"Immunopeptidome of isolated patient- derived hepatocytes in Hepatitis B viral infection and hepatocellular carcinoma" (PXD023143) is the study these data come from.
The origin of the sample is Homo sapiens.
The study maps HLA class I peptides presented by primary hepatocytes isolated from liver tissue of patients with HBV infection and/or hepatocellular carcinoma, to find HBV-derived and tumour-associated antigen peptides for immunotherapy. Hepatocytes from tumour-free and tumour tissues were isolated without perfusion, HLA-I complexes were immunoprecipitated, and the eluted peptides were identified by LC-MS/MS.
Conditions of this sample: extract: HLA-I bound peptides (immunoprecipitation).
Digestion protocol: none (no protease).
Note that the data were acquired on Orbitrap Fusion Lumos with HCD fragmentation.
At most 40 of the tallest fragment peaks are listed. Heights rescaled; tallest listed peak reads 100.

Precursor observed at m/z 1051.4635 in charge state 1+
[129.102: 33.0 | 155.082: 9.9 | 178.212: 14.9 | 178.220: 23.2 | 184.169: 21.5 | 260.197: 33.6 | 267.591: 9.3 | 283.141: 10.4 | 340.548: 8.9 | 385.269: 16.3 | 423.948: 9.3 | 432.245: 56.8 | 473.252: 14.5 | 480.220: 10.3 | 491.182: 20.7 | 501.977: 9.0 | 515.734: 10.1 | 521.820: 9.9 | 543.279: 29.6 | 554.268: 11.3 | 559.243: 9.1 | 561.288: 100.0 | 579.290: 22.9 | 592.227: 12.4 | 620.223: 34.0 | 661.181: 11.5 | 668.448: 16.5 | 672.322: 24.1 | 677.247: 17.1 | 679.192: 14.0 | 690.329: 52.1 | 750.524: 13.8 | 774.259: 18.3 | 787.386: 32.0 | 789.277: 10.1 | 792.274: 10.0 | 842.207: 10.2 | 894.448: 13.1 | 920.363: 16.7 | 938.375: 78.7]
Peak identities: y4 at 432.245 | y5 +E at 561.288 | y6 +E at 690.329 | b4 at 491.182 | b5 +E at 620.223 | b6 +G at 677.247 | b8 +KD at 920.363 | y5-H2O at 543.279 | y6-H2O at 672.322 | a5 at 592.227
Rank 1: TEMEEGKDL
Confidence: probable, 85%
Could also be: TEMEEGDKL (unlikely, 10%)
These differ by one swap of neighbours.
Mods: none | Molecular formula: C42H70N10O19S | Theoretical neutral mass: 1050.4539 Da | Precursor mass error: +2.2 ppm | Matched intensity: 41% | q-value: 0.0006 | Source protein: Zinc finger protein 507 (ZNF507, Q8TCN5) | Location: 418-426 | Protein's organism: Homo sapiens | Measured neutral mass: 1050.456 Da | Order not fixed by the main ion series: T1-M3, K7-D8